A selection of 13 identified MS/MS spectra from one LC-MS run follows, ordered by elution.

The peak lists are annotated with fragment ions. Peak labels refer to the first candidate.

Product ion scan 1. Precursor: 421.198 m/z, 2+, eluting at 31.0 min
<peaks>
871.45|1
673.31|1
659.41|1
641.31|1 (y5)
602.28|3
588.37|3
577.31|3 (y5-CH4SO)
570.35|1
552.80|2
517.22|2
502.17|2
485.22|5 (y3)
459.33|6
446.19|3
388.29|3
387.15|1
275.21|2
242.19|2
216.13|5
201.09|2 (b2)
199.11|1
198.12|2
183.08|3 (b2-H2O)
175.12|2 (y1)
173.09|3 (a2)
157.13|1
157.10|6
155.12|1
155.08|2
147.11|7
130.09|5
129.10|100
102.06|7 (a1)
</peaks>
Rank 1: EAGVYM[Oxidation]R
ID confidence: high, 90%
Matched intensity: 14%; Bond coverage: 3 of 6; Order not fixed by the main ion series: E1-A2, G3-V4, Y5-M6

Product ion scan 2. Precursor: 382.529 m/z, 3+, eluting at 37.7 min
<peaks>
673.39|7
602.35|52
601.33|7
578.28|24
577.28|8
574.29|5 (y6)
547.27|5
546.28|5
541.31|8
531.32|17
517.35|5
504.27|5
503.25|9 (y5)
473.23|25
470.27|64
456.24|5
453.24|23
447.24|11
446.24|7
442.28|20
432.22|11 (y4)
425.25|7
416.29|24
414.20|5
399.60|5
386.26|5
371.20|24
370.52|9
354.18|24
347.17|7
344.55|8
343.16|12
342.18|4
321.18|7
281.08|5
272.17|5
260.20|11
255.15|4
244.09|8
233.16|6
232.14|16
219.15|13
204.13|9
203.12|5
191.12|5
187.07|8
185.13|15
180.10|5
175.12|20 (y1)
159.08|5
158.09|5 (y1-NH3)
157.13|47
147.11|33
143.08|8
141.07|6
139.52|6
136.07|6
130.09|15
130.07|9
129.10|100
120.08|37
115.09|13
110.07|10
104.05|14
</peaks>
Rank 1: AKDWAAADAAR
ID confidence: high, 90%
Matched intensity: 6%; Bond coverage: 4 of 10; Order not fixed by the main ion series: A1-A5, D8-A10

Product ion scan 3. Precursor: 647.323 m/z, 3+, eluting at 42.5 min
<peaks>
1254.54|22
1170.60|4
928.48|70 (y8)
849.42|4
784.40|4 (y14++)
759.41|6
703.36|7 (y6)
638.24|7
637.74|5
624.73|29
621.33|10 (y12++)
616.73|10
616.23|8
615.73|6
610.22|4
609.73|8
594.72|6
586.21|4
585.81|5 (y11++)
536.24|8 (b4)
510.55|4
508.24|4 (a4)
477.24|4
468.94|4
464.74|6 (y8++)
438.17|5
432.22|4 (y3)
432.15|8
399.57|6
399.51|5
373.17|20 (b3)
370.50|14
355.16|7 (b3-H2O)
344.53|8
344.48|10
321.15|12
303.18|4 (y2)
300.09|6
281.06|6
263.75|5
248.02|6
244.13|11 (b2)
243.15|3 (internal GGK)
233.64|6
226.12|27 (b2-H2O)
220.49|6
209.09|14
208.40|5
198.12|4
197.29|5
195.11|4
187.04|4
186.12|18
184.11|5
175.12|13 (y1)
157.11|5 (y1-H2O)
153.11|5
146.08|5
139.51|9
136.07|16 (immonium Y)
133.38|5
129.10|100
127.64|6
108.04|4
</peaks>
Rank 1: DKEYYAGGKPQGTIEQR
ID confidence: very high, 99%
Matched intensity: 34%; Bond coverage: 10 of 16; Order not fixed by the main ion series: D1-K2, G7-K9, P10-Q11, G12-I14

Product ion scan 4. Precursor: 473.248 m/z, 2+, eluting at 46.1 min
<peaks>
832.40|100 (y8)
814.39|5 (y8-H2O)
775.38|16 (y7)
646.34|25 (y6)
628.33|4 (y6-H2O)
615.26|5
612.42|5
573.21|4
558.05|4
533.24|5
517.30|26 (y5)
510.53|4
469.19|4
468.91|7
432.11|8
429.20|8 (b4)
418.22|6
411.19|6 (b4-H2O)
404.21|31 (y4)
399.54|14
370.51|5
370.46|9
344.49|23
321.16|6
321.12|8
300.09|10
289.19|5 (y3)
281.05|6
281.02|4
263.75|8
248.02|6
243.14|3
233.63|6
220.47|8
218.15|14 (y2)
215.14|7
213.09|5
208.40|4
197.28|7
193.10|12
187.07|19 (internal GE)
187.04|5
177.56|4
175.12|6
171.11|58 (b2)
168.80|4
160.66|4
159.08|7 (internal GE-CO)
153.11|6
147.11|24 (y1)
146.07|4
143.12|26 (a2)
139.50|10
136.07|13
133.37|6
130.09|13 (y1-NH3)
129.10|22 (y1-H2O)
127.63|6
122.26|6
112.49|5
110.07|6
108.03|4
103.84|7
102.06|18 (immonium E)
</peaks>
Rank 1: LGEELDAAK
ID confidence: very high, 99%
Matched intensity: 59%; Bond coverage: 8 of 8; Order not fixed by the main ion series: none

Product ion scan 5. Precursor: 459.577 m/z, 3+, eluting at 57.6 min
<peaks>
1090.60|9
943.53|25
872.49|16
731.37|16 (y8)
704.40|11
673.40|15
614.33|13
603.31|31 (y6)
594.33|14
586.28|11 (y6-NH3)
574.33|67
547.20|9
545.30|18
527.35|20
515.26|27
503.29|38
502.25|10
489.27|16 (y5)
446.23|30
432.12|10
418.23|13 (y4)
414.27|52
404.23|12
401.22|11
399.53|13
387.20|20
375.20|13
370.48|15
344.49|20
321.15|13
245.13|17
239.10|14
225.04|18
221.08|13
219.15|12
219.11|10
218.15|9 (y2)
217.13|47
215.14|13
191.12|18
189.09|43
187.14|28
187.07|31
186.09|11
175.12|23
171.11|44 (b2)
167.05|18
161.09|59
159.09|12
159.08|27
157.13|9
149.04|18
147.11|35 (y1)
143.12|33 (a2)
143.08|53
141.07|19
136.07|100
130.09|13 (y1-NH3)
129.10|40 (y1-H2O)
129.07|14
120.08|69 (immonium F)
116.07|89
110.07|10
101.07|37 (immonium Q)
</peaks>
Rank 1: VAVFTQGANAEAAK
ID confidence: very high, 99%
Matched intensity: 23%; Bond coverage: 7 of 13; Order not fixed by the main ion series: V1-A2, V3-Q6, G7-A8, E11-A12

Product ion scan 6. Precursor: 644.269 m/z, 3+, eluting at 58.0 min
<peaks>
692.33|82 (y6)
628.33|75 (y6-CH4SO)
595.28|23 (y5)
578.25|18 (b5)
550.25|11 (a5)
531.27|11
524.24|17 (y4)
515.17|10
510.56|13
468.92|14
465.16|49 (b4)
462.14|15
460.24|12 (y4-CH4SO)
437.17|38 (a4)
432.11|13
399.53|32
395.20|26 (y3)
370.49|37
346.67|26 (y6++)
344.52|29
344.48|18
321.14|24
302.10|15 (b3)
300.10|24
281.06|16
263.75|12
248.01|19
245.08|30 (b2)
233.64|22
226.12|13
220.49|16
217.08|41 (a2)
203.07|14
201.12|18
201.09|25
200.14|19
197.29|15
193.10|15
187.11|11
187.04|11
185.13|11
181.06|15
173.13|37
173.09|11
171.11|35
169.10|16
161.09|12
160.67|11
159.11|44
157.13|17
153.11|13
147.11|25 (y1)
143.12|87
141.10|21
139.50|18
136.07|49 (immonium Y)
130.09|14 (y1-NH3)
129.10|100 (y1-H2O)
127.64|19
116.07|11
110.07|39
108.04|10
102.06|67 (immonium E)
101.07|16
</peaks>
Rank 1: DEGYISDSGDAEPAETM[Oxidation]K
ID confidence: very high, 99%
Matched intensity: 44%; Bond coverage: 9 of 17; Order not fixed by the main ion series: D1-E2, S6-E12, T16-M17

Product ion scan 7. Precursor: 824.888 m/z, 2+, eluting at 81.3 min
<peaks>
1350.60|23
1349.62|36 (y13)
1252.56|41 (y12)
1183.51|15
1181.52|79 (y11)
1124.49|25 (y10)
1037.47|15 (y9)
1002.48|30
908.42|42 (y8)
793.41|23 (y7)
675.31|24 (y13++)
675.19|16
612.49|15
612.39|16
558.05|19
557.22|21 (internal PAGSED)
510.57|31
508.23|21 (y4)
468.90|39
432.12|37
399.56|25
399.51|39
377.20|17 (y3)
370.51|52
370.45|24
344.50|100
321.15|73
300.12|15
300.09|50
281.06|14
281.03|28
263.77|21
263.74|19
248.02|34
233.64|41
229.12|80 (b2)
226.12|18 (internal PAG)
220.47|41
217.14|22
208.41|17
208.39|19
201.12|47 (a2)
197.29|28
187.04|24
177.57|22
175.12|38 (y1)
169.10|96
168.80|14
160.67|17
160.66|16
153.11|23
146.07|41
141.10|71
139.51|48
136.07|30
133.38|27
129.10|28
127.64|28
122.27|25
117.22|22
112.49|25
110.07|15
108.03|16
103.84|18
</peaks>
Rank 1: VEAPAGSEDATLMMAR
ID confidence: very high, 99%
Matched intensity: 26%; Bond coverage: 11 of 15; Order not fixed by the main ion series: V1-E2, A10-L12, M14-A15

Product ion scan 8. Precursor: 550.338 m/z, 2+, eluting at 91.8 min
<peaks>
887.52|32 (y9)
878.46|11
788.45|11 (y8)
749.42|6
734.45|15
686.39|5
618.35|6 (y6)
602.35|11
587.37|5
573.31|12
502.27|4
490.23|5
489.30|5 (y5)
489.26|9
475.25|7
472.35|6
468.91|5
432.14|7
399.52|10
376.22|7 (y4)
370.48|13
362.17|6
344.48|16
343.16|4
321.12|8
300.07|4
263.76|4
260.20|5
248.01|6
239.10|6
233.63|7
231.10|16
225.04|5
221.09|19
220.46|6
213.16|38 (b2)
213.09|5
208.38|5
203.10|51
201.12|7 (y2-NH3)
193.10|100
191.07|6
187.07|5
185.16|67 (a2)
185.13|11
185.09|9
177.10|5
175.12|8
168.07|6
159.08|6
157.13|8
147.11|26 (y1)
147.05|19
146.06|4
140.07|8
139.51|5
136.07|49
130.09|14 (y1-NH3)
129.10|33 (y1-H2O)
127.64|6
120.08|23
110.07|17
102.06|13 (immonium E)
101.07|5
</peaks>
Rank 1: LVVGLEIGTAK
ID confidence: very high, 99%
Matched intensity: 30%; Bond coverage: 6 of 10; Order not fixed by the main ion series: L1-V2, G4-L5, G8-A10
Further peaks fit a co-eluting peptide: GYEFINDIK, 2+, precursor 549.78. Ions: b2 221.09, y2 260.20, y4 489.26, y5 602.35, y6 749.42, y7 878.46

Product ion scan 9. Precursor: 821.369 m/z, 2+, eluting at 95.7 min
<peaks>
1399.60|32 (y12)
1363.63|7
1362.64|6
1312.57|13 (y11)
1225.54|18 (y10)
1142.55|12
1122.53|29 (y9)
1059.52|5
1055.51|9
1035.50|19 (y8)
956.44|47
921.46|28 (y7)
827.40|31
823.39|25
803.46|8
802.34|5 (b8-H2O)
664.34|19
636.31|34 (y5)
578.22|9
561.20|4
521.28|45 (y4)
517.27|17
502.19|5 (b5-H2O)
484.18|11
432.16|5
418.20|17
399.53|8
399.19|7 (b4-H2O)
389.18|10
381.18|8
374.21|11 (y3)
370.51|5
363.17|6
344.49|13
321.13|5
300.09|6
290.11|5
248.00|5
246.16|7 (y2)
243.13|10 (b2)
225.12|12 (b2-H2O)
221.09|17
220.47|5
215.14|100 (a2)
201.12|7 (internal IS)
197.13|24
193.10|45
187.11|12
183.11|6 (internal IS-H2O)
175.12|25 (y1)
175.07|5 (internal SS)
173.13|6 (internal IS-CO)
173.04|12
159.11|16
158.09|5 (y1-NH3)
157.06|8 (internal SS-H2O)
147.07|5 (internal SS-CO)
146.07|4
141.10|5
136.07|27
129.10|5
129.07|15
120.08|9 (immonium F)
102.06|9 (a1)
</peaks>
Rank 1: EISSCSNVWDFQAR
ID confidence: very high, 99%
Matched intensity: 48%; Bond coverage: 11 of 13; Order not fixed by the main ion series: E1-I2, V8-W9

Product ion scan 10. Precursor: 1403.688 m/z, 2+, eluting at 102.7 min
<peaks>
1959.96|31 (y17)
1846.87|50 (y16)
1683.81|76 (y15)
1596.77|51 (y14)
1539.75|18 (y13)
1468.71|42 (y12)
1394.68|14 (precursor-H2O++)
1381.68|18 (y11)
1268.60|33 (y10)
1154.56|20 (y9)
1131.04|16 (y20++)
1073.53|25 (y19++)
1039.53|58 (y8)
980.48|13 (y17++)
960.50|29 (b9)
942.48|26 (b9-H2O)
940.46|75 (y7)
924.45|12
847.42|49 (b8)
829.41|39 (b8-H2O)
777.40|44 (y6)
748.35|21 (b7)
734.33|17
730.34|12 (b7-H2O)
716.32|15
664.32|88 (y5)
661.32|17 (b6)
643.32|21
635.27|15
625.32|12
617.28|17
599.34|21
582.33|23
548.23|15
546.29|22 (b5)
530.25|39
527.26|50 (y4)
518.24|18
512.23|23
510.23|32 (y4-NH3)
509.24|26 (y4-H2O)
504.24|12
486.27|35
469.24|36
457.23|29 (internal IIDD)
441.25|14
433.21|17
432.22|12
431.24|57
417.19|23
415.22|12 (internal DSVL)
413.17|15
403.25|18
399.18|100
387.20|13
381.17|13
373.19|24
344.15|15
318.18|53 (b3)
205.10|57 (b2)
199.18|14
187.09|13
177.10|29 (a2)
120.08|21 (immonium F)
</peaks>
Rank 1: GFIIDDSVLYSGASLNDVYLHQHDK
ID confidence: very high, 99%
Matched intensity: 64%; Bond coverage: 19 of 24; Order not fixed by the main ion series: G1-F2, I4-D5, Q22-K25

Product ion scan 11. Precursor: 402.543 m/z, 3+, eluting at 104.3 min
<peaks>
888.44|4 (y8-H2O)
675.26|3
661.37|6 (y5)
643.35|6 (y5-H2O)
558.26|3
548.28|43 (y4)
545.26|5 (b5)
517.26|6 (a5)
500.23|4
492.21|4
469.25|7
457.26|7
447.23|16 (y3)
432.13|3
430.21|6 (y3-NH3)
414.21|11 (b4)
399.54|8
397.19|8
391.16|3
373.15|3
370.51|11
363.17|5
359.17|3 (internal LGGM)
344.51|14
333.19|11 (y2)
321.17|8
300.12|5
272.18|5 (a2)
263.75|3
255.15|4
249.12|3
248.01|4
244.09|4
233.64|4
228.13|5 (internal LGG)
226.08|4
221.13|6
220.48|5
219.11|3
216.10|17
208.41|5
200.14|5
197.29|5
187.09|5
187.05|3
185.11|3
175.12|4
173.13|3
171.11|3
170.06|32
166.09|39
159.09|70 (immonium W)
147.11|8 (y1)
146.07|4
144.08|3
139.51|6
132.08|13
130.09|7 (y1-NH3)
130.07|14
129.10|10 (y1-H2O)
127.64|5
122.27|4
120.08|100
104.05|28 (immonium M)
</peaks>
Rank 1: WLGGMLTNWK
ID confidence: very high, 99%
Matched intensity: 38%; Bond coverage: 6 of 9; Order not fixed by the main ion series: W1-G4

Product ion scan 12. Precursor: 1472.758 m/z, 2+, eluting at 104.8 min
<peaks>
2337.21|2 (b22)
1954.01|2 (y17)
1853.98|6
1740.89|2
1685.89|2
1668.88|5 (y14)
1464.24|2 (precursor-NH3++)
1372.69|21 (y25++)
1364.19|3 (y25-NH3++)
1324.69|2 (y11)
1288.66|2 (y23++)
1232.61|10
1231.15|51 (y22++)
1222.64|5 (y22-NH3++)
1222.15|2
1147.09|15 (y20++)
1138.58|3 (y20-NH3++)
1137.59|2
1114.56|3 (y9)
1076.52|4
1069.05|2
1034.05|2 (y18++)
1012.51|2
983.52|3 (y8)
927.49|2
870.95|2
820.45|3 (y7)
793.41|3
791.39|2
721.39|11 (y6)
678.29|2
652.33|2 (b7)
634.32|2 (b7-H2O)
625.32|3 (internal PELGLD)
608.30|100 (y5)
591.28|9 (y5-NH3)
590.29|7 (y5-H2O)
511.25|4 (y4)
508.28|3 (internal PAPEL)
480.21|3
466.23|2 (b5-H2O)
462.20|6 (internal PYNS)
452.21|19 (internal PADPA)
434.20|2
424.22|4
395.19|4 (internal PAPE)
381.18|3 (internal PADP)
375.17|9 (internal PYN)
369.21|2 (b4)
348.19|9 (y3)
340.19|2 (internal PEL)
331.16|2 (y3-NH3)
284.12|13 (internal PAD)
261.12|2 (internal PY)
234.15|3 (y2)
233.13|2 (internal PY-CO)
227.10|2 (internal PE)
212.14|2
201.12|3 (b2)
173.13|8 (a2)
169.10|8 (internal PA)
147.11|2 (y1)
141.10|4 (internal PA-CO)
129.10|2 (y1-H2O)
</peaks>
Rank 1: SIPADPAPELGLDTSRPIMYVLPYNSK
ID confidence: very high, 99%
Matched intensity: 88%; Bond coverage: 17 of 26; Order not fixed by the main ion series: S1-I2, P3-A4, P6-A7, P8-E9, G11-D13, T14-R16, P17-I18

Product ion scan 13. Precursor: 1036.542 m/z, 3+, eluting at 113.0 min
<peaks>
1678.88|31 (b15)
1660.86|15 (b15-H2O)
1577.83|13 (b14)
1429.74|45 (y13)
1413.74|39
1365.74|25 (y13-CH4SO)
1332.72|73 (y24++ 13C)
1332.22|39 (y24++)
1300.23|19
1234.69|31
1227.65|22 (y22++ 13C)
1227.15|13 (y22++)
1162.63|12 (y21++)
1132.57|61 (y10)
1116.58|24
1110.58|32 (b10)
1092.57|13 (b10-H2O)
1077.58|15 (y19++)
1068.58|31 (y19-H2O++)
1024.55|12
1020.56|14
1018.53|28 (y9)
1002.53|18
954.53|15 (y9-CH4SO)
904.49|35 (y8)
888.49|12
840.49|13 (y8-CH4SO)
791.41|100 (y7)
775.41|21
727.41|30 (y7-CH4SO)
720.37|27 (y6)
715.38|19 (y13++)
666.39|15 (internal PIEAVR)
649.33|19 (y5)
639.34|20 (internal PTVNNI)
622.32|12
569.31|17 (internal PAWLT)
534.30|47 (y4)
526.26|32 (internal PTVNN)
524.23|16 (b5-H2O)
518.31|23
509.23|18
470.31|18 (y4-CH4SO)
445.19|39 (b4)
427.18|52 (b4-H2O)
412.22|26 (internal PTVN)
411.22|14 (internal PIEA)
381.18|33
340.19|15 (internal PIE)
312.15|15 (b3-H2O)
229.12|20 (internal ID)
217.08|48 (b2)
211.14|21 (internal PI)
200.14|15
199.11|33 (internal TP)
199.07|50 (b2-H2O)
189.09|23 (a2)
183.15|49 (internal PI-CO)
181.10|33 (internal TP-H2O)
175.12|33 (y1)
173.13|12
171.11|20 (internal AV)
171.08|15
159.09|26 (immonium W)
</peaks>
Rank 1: ESIDPIEAVRPAWLTPTVNNIAADLM[Oxidation]VR
ID confidence: very high, 99%
Matched intensity: 82%; Bond coverage: 16 of 27; Order not fixed by the main ion series: E1-S2, I3-D4, P5-I6, A8-V9, P11-L14, P16-V18, L25-V27

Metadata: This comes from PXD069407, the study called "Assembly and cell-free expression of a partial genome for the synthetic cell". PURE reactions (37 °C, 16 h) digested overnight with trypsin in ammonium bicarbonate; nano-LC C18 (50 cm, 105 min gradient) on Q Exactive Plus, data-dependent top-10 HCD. Conditions of this sample: material: cell-free expression reaction (PURE system); time: 16 h at 37 °C; extract: tryptic digest. Cleavage enzyme: trypsin.